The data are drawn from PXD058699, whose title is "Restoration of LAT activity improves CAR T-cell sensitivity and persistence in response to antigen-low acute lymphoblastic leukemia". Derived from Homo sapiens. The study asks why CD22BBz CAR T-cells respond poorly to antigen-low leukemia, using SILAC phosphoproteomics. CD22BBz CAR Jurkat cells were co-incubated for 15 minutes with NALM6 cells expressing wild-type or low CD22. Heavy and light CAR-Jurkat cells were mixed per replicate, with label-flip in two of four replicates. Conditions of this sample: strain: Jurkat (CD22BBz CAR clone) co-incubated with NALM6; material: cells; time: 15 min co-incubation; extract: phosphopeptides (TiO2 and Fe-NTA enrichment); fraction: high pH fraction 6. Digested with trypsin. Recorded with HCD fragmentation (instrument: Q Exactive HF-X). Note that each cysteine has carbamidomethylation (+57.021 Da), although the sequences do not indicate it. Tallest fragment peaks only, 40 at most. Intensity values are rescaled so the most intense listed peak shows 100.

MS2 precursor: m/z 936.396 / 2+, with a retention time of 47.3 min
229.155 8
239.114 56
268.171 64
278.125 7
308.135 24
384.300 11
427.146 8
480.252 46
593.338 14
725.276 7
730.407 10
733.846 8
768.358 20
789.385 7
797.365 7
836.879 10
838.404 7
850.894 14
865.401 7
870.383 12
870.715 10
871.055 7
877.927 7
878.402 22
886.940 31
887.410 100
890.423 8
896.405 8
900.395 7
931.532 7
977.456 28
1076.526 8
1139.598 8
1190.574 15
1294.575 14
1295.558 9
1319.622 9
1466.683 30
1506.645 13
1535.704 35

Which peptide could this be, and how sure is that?
THS(+79.97)FENVSCHLPDSR(+6.02), confident, 99%

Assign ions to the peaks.
887.410 precursor-H3PO4^2 | 268.171 y2 | 239.114 b2 | 480.252 y4 | 1535.704 y13-H3PO4 | 1466.683 y12 | 977.456 y8 | 308.135 b3-H3PO4 | 768.358 y13-H3PO4^2 | 1190.574 y10 | 1294.575 b11-H3PO4 | 593.338 y5 | 1506.645 b13-H3PO4 | 836.879 y14-H3PO4^2 | 1319.622 y11 | 733.846 y12^2 | 1076.526 y9 | 890.423 y7 | 797.365 b7-H3PO4

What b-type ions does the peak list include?
b2.

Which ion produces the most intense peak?
m/z 887.410 is assigned as precursor-H3PO4^2, that is, the whole peptide after loss of phosphoric acid.

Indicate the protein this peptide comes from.
DENN domain-containing protein 4C (DENND4C, Q5VZ89), residues 1097 to 1111.